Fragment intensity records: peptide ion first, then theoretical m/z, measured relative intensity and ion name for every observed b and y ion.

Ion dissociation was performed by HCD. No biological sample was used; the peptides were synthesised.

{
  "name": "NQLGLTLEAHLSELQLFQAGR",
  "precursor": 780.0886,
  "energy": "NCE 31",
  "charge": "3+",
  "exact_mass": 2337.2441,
  "mass_to_charge": [175.12, 232.14, 243.11, 303.18, 356.19, 413.21, 431.24, 578.30, 691.39, 699.88, 735.40, 799.92, 819.45, 856.46, 906.98, 932.53, 954.51, 963.53, 992.04, 1048.58, 1061.57, 1148.61, 1261.69, 1398.75, 1469.79, 1598.83],
  "RelativeIntensity": [13, 4, 96, 11, 31, 4, 16, 29, 33, 26, 14, 11, 24, 16, 35, 20, 6, 19, 100, 69, 16, 74, 40, 29, 21, 10],
  "ion": ["y1", "y2", "b2", "y3", "b3", "b4", "y4", "y5", "y6", "y12 2+", "y13 2+", "y14 2+", "y7", "y15 2+", "y16 2+", "y8", "b17 2+", "y17 2+", "y18 2+", "y19 2+", "y9", "y10", "y11", "y12", "y13", "y14"]
}

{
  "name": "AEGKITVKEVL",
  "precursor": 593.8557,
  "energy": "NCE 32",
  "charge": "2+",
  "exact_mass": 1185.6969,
  "mass_to_charge": [132.10, 201.09, 231.17, 258.11, 386.20, 465.31, 478.77, 488.31, 493.82, 499.29, 528.31, 558.34, 587.38, 600.34, 688.42, 699.40, 801.51, 827.50, 956.54, 986.62],
  "RelativeIntensity": [63, 63, 49, 15, 18, 10, 100, 42, 49, 100, 89, 18, 17, 23, 52, 65, 46, 22, 46, 24],
  "ion": ["y1", "b2", "y2", "b3", "b4", "y8 2+", "b9 2+", "y4", "y9 2+", "b5", "b10 2+", "y10 2+", "y5", "b6", "y6", "b7", "y7", "b8", "b9", "y9"]
}

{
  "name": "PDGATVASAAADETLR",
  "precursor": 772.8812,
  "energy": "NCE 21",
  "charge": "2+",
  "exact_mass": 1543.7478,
  "mass_to_charge": [175.12, 213.09, 270.11, 341.15, 442.19, 518.29, 541.26, 612.30, 633.32, 699.33, 704.36, 770.37, 775.39, 841.41, 846.43, 912.44, 933.46, 1004.50, 1103.57, 1204.62, 1332.68],
  "RelativeIntensity": [9, 12, 8, 36, 23, 12, 51, 33, 16, 16, 23, 12, 46, 12, 36, 6, 69, 100, 27, 24, 7],
  "ion": ["y1", "b2", "b3", "b4", "b5", "y4", "b6", "b7", "y5", "b8", "y6", "b9", "y7", "b10", "y8", "b11", "y9", "y10", "y11", "y12", "y14"]
}

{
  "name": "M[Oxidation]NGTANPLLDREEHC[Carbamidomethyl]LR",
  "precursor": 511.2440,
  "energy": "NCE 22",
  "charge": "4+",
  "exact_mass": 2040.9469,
  "mass_to_charge": [175.12, 262.09, 333.83, 357.67, 420.15, 448.23, 479.91, 491.19, 500.24, 517.93, 541.61, 557.76, 575.29, 594.30, 605.23, 614.30, 632.31, 664.82, 670.84, 719.37, 776.39, 811.91],
  "RelativeIntensity": [2, 11, 3, 7, 3, 4, 71, 2, 9, 22, 19, 19, 6, 39, 24, 100, 10, 6, 14, 47, 7, 7],
  "ion": ["y1", "b2", "y7 3+", "y5 2+", "b4", "y3", "y11 3+", "b5", "y7 2+", "y12 3+", "y13 3+", "y8 2+", "y14 3+", "y15 3+", "b6", "y9 2+", "y16 3+", "b12 2+", "y10 2+", "y11 2+", "y12 2+", "y13 2+"]
}

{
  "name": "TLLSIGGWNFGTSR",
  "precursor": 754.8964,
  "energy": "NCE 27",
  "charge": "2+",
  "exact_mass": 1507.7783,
  "mass_to_charge": [175.12, 215.14, 262.15, 328.22, 363.20, 415.26, 420.22, 462.72, 491.23, 528.34, 547.77, 585.36, 591.29, 647.83, 681.33, 704.37, 867.41, 924.43, 942.50, 981.45, 1089.57, 1094.54, 1181.57, 1294.65],
  "RelativeIntensity": [2, 47, 3, 14, 2, 13, 8, 1, 1, 2, 7, 1, 4, 13, 12, 1, 9, 23, 1, 100, 1, 22, 40, 14],
  "ion": ["y1", "b2", "y2", "b3", "y3", "b4", "y4", "y8 2+", "y9 2+", "b5", "y10 2+", "b6", "y11 2+", "y12 2+", "y6", "y13 2+", "y7", "y8", "b9", "y9", "b10", "y10", "y11", "y12"]
}

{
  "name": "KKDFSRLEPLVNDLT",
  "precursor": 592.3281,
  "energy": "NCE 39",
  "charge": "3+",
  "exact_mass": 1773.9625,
  "mass_to_charge": [120.07, 129.10, 233.15, 257.20, 372.22, 381.72, 438.26, 502.78, 519.29, 551.31, 585.33, 607.85, 657.38, 702.38, 714.40, 762.43, 771.92, 875.51, 1004.55, 1214.69, 1313.76, 1542.83],
  "RelativeIntensity": [66, 82, 8, 13, 7, 3, 3, 43, 3, 50, 15, 100, 36, 2, 7, 5, 16, 5, 38, 19, 3, 2],
  "ion": ["y1", "b2 2+", "y2", "b2", "b3", "b6 2+", "b7 2+", "b8 2+", "b4", "b9 2+", "y10 2+", "b10 2+", "b11 2+", "y12 2+", "b12 2+", "b6", "b13 2+", "b7", "b8", "b10", "b11", "b13"]
}